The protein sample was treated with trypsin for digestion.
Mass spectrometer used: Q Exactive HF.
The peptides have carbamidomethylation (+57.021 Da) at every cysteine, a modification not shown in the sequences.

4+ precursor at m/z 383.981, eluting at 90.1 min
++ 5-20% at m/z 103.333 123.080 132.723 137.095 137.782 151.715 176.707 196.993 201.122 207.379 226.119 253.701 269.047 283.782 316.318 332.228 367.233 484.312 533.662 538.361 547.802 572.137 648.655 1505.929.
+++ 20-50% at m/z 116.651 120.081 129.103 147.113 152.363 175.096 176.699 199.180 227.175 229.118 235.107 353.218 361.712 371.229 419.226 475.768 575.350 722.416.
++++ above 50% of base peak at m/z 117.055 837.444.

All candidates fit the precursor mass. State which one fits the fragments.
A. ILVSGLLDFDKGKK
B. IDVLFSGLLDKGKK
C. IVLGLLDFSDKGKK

Answer: A
Matched b and y fragment ions: 9 for A, 4 for B and 3 for C.

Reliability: 99%
Marked peaks: 837.444 y7 | 475.768 y8²⁺ | 419.226 y7²⁺ | 199.180 a2 | 371.229 internal-SGLL | 227.175 b2 | 361.712 y6²⁺ | 722.416 y6 | 129.103 y1-H2O | 575.350 y5 | 120.081 imm(F) | 147.113 y1 | 332.228 y3